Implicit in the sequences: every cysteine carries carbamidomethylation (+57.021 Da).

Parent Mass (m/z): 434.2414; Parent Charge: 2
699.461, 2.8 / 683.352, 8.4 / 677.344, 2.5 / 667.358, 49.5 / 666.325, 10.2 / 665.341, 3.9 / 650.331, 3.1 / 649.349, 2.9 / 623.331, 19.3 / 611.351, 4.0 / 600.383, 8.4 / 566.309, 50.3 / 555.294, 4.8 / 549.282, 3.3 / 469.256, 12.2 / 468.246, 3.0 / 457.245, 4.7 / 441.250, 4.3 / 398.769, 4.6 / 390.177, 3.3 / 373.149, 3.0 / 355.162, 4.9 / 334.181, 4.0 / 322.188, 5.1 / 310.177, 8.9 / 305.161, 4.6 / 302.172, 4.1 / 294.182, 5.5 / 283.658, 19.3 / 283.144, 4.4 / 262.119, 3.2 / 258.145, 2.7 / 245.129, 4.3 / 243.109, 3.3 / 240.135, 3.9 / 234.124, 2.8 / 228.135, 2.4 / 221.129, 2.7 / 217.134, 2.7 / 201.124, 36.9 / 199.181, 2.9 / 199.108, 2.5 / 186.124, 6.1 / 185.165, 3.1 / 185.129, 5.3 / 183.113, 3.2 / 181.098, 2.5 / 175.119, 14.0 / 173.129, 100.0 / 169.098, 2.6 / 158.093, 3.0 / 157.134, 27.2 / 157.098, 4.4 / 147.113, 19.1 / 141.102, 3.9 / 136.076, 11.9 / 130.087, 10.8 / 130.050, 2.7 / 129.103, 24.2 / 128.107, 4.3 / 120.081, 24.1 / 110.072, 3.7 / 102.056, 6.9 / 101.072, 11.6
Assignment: TVTPFFR, very high
Modifications: none
Formula: C42H62N10O10
Mass error: +3.7 ppm
Intensity explained: 55%
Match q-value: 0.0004
From protein: Glutaminyl-peptide cyclotransferase (LOC116294918, A0A6P8I0R3)
Order not shown by the fragments: T1-V2
Matched peaks: 120.081: imm F, 158.093: y1-NH3, 173.129: a2, 175.119: y1, 181.098: internal-TP-H2O, 183.113: b2-H2O, 199.108: internal-TP, 201.124: b2, 217.134: internal-PF-CO, 245.129: internal-PF, 283.658: y4(2+), 302.172: b3, 305.161: y2-NH3, 322.188: y2, 334.181: y5(2+), 469.256: y3, 549.282: y4-NH3, 566.309: y4, 649.349: y5-H2O, 650.331: y5-NH3, 667.358: y5

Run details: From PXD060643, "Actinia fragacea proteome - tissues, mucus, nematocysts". Taxon: Actinia fragacea. The sample: extract: SDT buffer protein extract, trypsin digest. Enzymatic digestion was performed using trypsin. MS instrument: Q Exactive HF | fragmentation: HCD.